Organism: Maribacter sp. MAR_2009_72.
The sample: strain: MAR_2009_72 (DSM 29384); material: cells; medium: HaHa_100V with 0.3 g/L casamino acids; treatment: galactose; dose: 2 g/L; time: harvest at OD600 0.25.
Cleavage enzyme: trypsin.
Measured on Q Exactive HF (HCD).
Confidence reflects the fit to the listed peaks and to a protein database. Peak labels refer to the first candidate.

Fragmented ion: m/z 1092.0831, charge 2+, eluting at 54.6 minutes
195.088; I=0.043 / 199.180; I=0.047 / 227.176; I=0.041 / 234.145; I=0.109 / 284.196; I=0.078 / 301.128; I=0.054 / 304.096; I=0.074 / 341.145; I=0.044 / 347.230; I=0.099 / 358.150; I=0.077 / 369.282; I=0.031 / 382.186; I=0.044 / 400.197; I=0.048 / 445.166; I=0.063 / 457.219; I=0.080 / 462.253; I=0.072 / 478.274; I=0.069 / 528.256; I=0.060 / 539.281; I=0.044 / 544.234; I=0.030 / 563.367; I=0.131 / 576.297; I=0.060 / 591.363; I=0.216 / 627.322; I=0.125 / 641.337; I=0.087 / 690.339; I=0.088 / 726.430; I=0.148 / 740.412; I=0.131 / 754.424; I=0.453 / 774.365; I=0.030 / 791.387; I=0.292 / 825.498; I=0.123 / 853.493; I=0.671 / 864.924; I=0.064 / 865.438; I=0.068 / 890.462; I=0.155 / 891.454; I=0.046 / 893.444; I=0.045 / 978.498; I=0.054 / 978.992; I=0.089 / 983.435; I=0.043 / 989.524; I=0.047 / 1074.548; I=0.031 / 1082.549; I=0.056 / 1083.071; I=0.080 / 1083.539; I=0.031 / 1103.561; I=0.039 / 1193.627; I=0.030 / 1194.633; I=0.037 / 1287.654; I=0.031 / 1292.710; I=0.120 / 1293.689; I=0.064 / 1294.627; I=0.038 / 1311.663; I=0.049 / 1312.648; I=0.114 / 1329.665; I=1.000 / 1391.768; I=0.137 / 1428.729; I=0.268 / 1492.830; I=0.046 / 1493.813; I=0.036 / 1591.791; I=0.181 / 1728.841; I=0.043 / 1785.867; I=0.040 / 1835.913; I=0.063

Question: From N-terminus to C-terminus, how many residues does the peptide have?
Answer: A total of 20 residues.

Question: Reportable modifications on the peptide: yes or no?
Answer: No, none.

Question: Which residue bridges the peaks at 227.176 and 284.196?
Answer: The observed gap, 57.020, agrees with the residue mass of glycine (G), 57.021.

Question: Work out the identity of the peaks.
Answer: 199.180 a2+ | 227.176 b2+ | 234.145 y2+ | 284.196 b3+ | 341.145 int. PEN | 347.230 y3+ | 358.150 int. GHY | 400.197 int. HYV | 457.219 int. GHYV | 462.253 y4+ | 539.281 int. PENVV | 563.367 a6+ | 591.363 b6+ | 726.430 a7+ | 754.424 b7+ | 774.365 y7-H2O+ | 825.498 a8+ | 853.493 b8+ | 865.438 y15++ | 891.454 y8+ | 978.992 y18++ | 1083.071 parent-H2O++ | 1083.539 parent-NH3++ | 1193.627 b11+ | 1194.633 b11+ isotope | 1292.710 b12+ | 1312.648 y12-H2O+ | 1391.768 b13+ | 1492.830 b14+

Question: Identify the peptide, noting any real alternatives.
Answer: IIGLGHYVPENVVTNDDLSK (confidence 90%)